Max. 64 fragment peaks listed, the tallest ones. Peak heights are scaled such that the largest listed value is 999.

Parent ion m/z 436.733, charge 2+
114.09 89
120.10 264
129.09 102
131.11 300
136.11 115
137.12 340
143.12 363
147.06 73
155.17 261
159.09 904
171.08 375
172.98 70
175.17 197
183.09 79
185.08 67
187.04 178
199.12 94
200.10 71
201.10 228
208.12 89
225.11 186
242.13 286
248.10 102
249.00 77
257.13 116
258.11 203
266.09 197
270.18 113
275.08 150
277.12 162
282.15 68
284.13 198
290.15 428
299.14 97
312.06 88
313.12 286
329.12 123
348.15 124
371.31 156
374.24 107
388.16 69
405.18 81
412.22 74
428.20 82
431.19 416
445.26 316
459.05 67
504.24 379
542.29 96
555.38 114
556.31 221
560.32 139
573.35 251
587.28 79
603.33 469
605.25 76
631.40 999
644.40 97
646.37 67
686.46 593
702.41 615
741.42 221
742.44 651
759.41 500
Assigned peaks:
- 631.40: y(5)
- 759.41: y(6)
- 431.19: y(3)
- 137.12: y(1)-H2O
- 313.12: b(3)
- 242.13: b(2)
- 120.10: F immonium
- 155.17: y(1)
- 284.13: y(2)
- 266.09: y(2)-H2O
- 225.11: b(2)-NH3
- 560.32: y(4)
- 542.29: y(4)-H2O
Candidate: IQAEFEK[+8.0142] (99%)
Mods: a heavy SILAC label on K7
Molecular formula: C33[13C]6H61N7[15N]2O13
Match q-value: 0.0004
From protein: Splicing factor 3A subunit 3 (SF3A3, Q12874)
Location: 213-219
Organism: Homo sapiens
Measured neutral mass: 871.451 Da

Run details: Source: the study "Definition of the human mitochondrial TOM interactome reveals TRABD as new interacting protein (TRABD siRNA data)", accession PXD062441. The sample under study is from Homo sapiens. Sample conditions: strain: HEK293 Flp-In T-REx; material: whole cell lysate; medium: SILAC DMEM high glucose with 10% dialyzed FBS; time: 72 h after siRNA transfection; silac mix: TRABD siRNA versus non-targeting siRNA. Protease used: trypsin. Data were collected with HCD fragmentation on Orbitrap Ascend. Fragment masses are of low resolution, good to about 0.5 m/z.